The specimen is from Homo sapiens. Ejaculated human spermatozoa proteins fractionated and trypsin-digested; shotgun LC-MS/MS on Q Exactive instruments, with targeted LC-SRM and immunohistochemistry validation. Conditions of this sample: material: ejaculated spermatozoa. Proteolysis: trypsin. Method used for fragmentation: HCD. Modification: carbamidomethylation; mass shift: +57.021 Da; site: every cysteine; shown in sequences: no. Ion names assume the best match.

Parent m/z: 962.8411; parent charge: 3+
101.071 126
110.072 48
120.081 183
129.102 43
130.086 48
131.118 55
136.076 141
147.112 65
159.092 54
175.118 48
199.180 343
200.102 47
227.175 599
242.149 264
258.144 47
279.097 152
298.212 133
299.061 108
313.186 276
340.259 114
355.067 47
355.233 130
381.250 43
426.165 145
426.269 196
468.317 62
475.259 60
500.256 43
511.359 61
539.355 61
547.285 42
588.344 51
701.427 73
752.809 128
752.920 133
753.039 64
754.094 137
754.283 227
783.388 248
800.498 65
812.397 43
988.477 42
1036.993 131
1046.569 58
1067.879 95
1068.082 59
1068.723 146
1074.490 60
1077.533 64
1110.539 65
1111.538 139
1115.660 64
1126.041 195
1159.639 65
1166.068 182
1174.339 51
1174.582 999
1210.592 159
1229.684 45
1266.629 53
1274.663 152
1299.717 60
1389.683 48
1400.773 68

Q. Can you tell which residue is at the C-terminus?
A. The residue is lysine (K).

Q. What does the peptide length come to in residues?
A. 25 amino acid residues.

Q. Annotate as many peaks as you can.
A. imm Q = 101.071, imm F = 120.081, y(1)-18 = 129.102, y(1)-17 = 130.086, y(1) = 147.112, a(2) = 199.180, internal QA = 200.102, b(2) = 227.175, internal LQ = 242.149, y(2)-18 = 258.144, internal LQA = 313.186, b(3) = 340.259, internal LLQ = 355.233, internal LLQA = 426.269, b(4) = 468.317, a(5) = 511.359, b(5) = 539.355, y(4) = 547.285, y(8) = 1046.569, y(18)^2+ = 1077.533, y(19)^2+ = 1126.041, y(9) = 1159.639, y(20)-17^2+ = 1166.068, y(20)^2+ = 1174.582, y(10) = 1274.663, y(11) = 1389.683

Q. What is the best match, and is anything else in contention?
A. LLLQAPPGEFVNAFDDLCLLIRDEK
Reliability: almost certain

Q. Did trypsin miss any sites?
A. 1 missed, following R22.

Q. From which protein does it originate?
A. F-actin-capping protein subunit alpha-3 (CAPZA3, Q96KX2), residues 18 to 42.

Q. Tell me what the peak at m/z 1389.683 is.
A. Peak m/z 1389.683 -> y(11): the last 11 residues (DDLCLLIRDEK), charge 1+.

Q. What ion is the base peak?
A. The signal at m/z 1174.582 corresponds to y(20)^2+, namely the last 20 residues (PPGEFVNAFDDLCLLIRDEK), charge 2+.